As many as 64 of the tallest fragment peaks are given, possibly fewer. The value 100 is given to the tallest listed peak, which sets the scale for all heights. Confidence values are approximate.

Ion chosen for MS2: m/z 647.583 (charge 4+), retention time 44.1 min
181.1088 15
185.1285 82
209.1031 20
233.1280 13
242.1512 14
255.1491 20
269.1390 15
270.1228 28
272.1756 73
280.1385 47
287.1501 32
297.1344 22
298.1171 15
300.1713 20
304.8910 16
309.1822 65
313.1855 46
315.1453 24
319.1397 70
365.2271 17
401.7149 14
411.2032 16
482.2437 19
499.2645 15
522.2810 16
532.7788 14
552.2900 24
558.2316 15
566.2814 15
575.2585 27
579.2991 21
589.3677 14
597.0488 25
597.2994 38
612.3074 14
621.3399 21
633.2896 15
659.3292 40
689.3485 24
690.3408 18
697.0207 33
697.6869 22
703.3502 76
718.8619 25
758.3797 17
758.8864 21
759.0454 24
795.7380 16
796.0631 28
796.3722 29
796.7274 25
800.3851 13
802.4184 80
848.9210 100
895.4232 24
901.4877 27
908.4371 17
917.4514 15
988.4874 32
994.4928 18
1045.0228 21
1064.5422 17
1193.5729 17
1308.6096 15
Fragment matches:
m/z 319.1397: y2 +HY
m/z 575.2585: y4 +QQ
m/z 703.3502: y5 +K
m/z 802.4184: y6 +V
m/z 401.7149: y6(2+)
m/z 901.4877: y7 +V
m/z 1064.5422: y8 +Y
m/z 532.7788: y8(2+)
m/z 597.2994: y9(2+) +E
m/z 1308.6096: y10 +D
m/z 718.8619: y11(2+) +K
m/z 800.3851: y12(2+) +Y
m/z 848.9210: y13(2+) +P
m/z 566.2814: y13(3+)
m/z 917.4514: y14(2+) +H
m/z 988.4874: y16(2+) +AA
m/z 659.3292: y16(3+)
m/z 1045.0228: y17(2+) +I
m/z 697.0207: y17(3+)
m/z 759.0454: y18(3+) +W
m/z 185.1285: b2 +AL
m/z 313.1855: b3 +Q
m/z 499.2645: b4 +W
m/z 558.2316: y4-NH3
m/z 908.4371: y14-H2O(2+)
m/z 482.2437: b4-NH3
m/z 689.3485: b12-NH3(2+)
m/z 181.1088: AH-CO internal
m/z 209.1031: AH internal
m/z 242.1512: LQ internal
m/z 272.1756: WI-CO internal
m/z 280.1385: AAH internal
m/z 287.1501: QW-CO internal
m/z 300.1713: WI internal
m/z 315.1453: QW internal
m/z 522.2810: KQQH internal
m/z 633.2896: PYKDE internal
Top candidate: ALQWIAAHPYKDEYVVKQQHY (99%)
Molecular formula: C122H175N31O32
Monoisotopic mass: 2586.3019 Da
Cleavages seen: 16 of 20
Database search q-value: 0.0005
Protein: Pupal cuticle protein Edg-78E (HERILL_LOCUS13157, A0A7R8V1W0)
Neutral mass: 2586.303 Da

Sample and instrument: Species sampled: Hermetia illucens. Conditions of this sample: material: whole larvae; time: fifth-instar larvae, 24 h after challenge; treatment: untreated control; extract: 8 M urea lysate, ultrafiltration filtrate (peptides). A protease was not used on the sample before the peptides were measured. Instrument: Q Exactive HF-X (fragmentation by HCD).